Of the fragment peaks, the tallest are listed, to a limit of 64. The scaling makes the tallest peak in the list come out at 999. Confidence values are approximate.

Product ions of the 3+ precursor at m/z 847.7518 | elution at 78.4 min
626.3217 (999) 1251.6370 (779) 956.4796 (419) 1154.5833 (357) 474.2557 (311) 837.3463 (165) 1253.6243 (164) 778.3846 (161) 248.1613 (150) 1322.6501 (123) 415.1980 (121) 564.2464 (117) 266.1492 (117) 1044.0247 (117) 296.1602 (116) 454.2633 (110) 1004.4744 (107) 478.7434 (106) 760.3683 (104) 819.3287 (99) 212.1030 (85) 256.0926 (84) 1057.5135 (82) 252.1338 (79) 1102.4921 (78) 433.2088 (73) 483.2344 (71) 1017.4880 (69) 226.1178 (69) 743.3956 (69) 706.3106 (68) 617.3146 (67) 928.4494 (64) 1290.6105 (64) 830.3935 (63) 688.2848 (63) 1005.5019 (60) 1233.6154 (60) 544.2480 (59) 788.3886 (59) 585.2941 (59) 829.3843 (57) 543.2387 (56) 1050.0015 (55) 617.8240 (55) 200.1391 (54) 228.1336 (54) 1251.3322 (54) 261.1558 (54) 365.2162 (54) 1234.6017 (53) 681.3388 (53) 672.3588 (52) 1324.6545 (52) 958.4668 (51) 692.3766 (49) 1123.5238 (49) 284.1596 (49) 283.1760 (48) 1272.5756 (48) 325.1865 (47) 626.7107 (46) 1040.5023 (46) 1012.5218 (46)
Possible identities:
#1 GSEPATYMPVSVAPPTPAWQPETK (strong, 90%)
Chemical formula: C115H173N27O36S; Calculated mass: 2540.2257 Da; Precursor mass error: +3.1 ppm; Bonds covered: 11 of 23; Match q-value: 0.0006; Protein match: La-related protein 1 (Larp1, Q6ZQ58); Taxon: Mus musculus; Order not fixed by the main ion series: G1-T6, P9-V12, P17-A18, W19-Q20, P21-E22, T23-K24
Matched peaks:
248.16  y2
474.26  y4
788.39  y6
956.48  y8
478.74  y8 2+
1057.51  y9
1154.58  y10
1251.64  y11
626.32  y11 2+
1322.65  y12
543.24  b6
706.31  b7
837.35  b8
1290.61  b13
585.29  y5-NH3
1040.50  y9-NH3
1233.62  y11-H2O
1234.60  y11-NH3
617.31  y11-H2O 2+
256.09  b3-H2O
688.28  b7-H2O
819.33  b8-H2O
1102.49  b11-H2O
1272.58  b13-H2O
226.12  int. QP
266.15  int. APP
284.16  int. PVS
296.16  int. PPT
365.22  int. VAPP
415.20  int. MPVS
433.21  int. PATY
454.26  int. PVSVA
483.23  int. PAWQ
564.25  int. PATYM
681.34  int. PTPAWQ

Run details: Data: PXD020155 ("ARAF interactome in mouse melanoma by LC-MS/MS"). Material from Mus musculus was analysed. Sample details: strain: NRAS-mutated mouse melanoma cells; material: cultured melanoma cells; medium: HAM F-12 with 10% fetal bovine serum; extract: anti-ARAF immunoprecipitation, on-bead tryptic digest. Proteolysis was carried out with trypsin. Instrument used: Q Exactive HF-X. Fragmentation used: HCD.